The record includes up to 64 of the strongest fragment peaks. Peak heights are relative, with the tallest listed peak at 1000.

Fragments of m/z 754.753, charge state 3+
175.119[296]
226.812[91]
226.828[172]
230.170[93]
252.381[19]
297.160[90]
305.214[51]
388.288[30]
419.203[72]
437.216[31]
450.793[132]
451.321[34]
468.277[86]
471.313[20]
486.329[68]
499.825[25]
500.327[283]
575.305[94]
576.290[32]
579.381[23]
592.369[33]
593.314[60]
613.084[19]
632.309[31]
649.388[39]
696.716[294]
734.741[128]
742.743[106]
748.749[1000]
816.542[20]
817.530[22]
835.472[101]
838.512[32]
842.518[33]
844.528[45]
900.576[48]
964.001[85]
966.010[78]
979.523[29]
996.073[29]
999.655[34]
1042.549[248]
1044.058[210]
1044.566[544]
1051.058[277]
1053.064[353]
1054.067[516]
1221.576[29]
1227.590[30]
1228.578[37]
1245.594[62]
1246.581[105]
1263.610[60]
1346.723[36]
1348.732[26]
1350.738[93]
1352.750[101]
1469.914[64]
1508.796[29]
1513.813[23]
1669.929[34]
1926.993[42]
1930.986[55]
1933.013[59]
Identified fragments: y1+ +R (175.119), y3+ +FD (437.216), y4+ +R (593.314), y4++ (297.160), y12+ (1263.610), y12++ (632.309), b1+ +[TMTpro]-Y (468.277), b2+ +K[TMTpro] (900.576), b2++ (450.793), b3+ +V (999.655), b3++ (500.327), b5++ +PS (592.369), b7++ +GG (649.388), b11+ (1669.929), b11++ (835.472), b14++ +RFD (1044.566), y3-H2O+ (419.203), y4-H2O+ (575.305), y4-NH3+ (576.290), y12-H2O+ (1245.594), y12-NH3+ (1246.581), p-H2O+++ (748.749), intact tag (305.214)
Possible sequences:
1. [TMTpro]-YK[TMTpro]VPSGGSLGDRFDR (prob. 0.99)
PTMs: a TMTpro tag on the N-terminus and a TMTpro tag on K2 | Bonds covered: 8 of 14 | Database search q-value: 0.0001 | Source protein: Phospholipase D family protein (Bd1516, Q6MMV7) | Organism: Bdellovibrio bacteriovorus | Neutral mass: 2261.237 Da | Order not fixed by the main ion series: P4-S5, S8-D11, F13-D14

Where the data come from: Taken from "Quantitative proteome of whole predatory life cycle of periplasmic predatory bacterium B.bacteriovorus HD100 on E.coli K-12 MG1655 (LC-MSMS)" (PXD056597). Organism of origin: Bdellovibrio bacteriovorus HD100. Conditions of this sample: strain: HD100 and K-12 MG1655; material: cell pellet; genotype: wild type; medium: Ca/HEPES buffer. Proteins were proteolysed with trypsin. The data come from Orbitrap Fusion Lumos.